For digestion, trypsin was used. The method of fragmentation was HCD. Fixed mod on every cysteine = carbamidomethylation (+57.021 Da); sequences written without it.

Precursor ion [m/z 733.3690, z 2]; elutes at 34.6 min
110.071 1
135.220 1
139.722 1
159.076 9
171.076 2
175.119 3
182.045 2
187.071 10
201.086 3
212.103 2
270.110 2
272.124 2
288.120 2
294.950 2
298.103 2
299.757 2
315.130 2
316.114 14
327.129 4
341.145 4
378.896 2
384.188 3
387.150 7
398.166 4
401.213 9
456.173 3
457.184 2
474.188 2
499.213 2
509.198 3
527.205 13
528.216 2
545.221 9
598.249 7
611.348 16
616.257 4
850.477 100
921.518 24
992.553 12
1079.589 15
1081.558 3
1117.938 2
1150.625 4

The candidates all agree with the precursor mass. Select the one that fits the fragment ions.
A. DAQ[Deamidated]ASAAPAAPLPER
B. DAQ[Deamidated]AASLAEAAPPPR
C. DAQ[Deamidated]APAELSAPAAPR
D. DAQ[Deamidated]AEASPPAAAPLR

A.

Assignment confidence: confident, 99%
What each peak is:
m/z 850.48: y8
m/z 921.52: y9
m/z 611.35: y5
m/z 1079.59: y11
m/z 316.11: b3
m/z 527.21: b6-H2O
m/z 992.55: y10
m/z 187.07: b2
m/z 401.21: y3
m/z 159.08: a2
m/z 545.22: b6
m/z 598.25: b7-H2O
m/z 387.15: b4
m/z 1150.63: y12
m/z 616.26: b7
m/z 201.09: internal AQ[Deamidated]
m/z 456.17: b5-H2O
m/z 384.19: y3-NH3
m/z 175.12: y1
m/z 272.12: internal AQ[Deamidated]A
m/z 298.10: b3-H2O
m/z 474.19: b5
m/z 288.12: a3